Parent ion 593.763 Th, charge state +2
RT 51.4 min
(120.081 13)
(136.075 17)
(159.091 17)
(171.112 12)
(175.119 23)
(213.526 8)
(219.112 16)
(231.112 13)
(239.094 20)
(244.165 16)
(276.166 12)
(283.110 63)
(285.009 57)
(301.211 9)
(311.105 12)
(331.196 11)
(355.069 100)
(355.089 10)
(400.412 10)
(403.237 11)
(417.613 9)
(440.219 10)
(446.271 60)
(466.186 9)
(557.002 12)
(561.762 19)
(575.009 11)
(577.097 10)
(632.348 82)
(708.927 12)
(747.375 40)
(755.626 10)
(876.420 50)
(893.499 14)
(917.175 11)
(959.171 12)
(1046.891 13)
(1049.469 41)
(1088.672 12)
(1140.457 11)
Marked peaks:
y(5)	632.35
a(2)	283.11
y(4)	446.27
y(7)	876.42
y(6)	747.38
y(1)	175.12
p-CH4SO^2	561.76
imm(W)	159.09
imm(Y)	136.08
y(2)	276.17
int. GL	171.11
b(2)	311.11
Peptide: M(ox)YEDWGLTR
P(correct): 0.99
Elemental formula: C52H75N13O17S
Share of listed intensity explained: 45%
Species: Candidatus Thiodictyon
Residues the ladder does not order: M1-Y2, G6-L7

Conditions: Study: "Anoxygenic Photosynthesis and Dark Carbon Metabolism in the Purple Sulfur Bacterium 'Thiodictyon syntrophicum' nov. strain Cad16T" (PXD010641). Organism: Candidatus Thiodictyon syntrophicum str. Cad16. Recorded for this sample: strain: Cad16T; genome: GCA_002813775.1; material: cells from in situ dialysis bag culture; medium: autotrophic Pfennig's medium II; setting: Lake Cadagno chemocline, in situ. Protease used: trypsin. Recorded with HCD fragmentation (instrument: Q Exactive).